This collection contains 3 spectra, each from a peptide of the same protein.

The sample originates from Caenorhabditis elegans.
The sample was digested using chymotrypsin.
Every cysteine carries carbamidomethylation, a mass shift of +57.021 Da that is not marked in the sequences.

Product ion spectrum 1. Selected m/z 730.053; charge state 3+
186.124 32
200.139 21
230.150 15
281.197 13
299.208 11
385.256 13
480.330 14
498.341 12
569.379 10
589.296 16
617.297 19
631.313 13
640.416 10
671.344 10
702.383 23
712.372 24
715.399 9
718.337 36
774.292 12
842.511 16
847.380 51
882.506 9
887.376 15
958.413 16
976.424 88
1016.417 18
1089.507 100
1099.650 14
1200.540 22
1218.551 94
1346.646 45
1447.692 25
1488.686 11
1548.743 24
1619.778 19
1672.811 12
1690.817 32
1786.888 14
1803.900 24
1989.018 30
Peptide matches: {"AKGKIAATTKELEEERDDAL": "confident"}
Fragment matches: y5 (589.296), y6 +E (718.337), y7 +E (847.380), y8 +E (976.424), y9 +L (1089.507), y10 +E (1218.551), y11 +K (1346.646), y12 +T (1447.692), y13 +T (1548.743), y14 +A (1619.778), y15 +A (1690.817), y16 +I (1803.900), y18 +GK (1989.018), b2 +AK (200.139), b4 +GK (385.256), b5 +I (498.341), b6 +A (569.379), b7 +A (640.416), b9 +TT (842.511), b11 +KE (1099.650), y8-18 (958.413), y10-18 (1200.540), y15-18 (1672.811), y16-17 (1786.888), b5-18 (480.330), internal KG (186.124), internal TK (230.150), internal GKI (299.208)

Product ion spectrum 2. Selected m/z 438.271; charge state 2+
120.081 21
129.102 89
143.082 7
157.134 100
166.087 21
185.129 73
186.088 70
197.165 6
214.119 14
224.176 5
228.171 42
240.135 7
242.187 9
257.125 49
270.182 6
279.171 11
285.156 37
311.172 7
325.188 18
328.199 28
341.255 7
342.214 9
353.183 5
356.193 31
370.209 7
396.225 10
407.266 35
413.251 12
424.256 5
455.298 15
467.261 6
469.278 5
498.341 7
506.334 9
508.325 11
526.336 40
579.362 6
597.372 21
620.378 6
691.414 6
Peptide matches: {"LAANVKIF": "confident"}
Fragment matches: y1 +F (166.087), y2 +I (279.171), y3 +K (407.266), y4 +V (506.334), y5 +N (620.378), y6 +A (691.414), b2 +LA (185.129), b4 +AN (370.209), b5 +V (469.278), b6 +K (597.372), b4-17 (353.183), b6-18 (579.362), a2 (157.134), a3 (228.171), a4 (342.214), internal AA (143.082), internal AN (186.088), internal NV (214.119), internal KI (242.187), internal AAN (257.125), internal ANV (285.156), internal VKI (341.255), internal AANV (356.193), internal ANVK (413.251), internal NVKI (455.298), F immonium (120.081)

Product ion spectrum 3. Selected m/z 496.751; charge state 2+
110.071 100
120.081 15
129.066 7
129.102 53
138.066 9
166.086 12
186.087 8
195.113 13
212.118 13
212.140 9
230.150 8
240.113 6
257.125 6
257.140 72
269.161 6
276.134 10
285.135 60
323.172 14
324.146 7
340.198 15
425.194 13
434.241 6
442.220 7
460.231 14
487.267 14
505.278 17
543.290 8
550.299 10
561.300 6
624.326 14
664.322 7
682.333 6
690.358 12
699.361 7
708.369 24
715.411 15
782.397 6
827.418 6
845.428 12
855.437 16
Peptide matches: {"HFGTKAGQF": "confident"}
Fragment matches: y1 +F (166.086), y5 (550.299), y7 +GT (708.369), y8 +F (855.437), b2 +HF (285.135), b7 (699.361), b8 +Q (827.418), y2-18 (276.134), y7-18 (690.358), b3-18 (324.146), b4-18 (425.194), b6-18 (624.326), b7-17 (682.333), a2 (257.140), internal AG (129.066), internal GQ (186.087), internal TK-18 (212.140), internal TK (230.150), internal AGQ (257.125), internal FGTK (434.241), H immonium (110.071), F immonium (120.081)

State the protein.
Malate dehydrogenase, cytoplasmic (mdh-1, Q9UAV5).

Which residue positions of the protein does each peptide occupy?
LAANVKIF (102-109), HFGTKAGQF (259-267), AKGKIAATTKELEEERDDAL (309-328).

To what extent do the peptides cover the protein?
Covered residues: 37/336 (11%).